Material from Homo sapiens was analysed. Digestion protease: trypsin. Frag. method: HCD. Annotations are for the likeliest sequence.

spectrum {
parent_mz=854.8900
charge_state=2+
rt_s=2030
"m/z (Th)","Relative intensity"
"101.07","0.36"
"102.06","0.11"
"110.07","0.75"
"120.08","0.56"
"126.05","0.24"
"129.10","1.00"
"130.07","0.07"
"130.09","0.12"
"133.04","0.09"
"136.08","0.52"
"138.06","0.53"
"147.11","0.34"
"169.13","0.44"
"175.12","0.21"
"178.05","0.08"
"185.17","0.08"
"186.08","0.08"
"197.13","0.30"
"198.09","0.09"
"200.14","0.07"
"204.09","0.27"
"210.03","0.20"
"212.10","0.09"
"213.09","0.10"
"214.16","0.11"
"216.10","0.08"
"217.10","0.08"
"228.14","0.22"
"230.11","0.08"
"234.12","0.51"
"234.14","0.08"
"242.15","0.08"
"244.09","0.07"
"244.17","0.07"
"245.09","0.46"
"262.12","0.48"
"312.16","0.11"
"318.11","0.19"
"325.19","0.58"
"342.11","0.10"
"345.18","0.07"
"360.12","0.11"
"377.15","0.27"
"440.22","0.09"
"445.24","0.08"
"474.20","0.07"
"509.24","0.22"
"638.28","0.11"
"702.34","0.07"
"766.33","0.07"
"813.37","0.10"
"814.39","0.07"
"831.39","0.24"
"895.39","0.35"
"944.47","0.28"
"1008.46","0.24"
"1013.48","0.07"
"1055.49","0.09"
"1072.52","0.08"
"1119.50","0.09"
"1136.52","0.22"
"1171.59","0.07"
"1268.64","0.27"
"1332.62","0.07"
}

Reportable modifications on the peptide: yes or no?
Modified: yes (oxidation on M11).

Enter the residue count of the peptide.
Length: 14 residues.

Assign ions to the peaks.
147.11 is y1 +K, 234.14 is y2 +S, 509.24 is y4 +M[Oxidation]Q, 638.28 is y5 +E, 766.33 is y6 +Q, 895.39 is y7 +E, 1008.46 is y8 +I, 1136.52 is y9 +Q, 1332.62 is y11 +PV, 262.12 is b2 +NF, 377.15 is b3 +D, 474.20 is b4 +P, 129.10 is y1-H2O, 130.09 is y1-NH3, 345.18 is y3-NH3, 445.24 is y4-CH4SO, 702.34 is y6-CH4SO, 831.39 is y7-CH4SO, 944.47 is y8-CH4SO, 1072.52 is y9-CH4SO, 1119.50 is y9-NH3, 1171.59 is y10-CH4SO, 1268.64 is y11-CH4SO, 245.09 is b2-NH3, 360.12 is b3-NH3, 234.12 is a2, 312.16 is int DPV, 325.19 is int PVQ, 101.07 is imm Q, 102.06 is imm E, 120.08 is imm F

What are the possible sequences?
NFDPVQIEQEM[Oxidation]QSK
Probability correct: 90%
Lower-ranked matches: none close

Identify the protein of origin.
Sperm-associated antigen 17 (SPAG17, Q6Q759), residues 541 to 554.

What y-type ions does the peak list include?
y1, y2, y4, y5, y6, y7, y8, y9 and y11.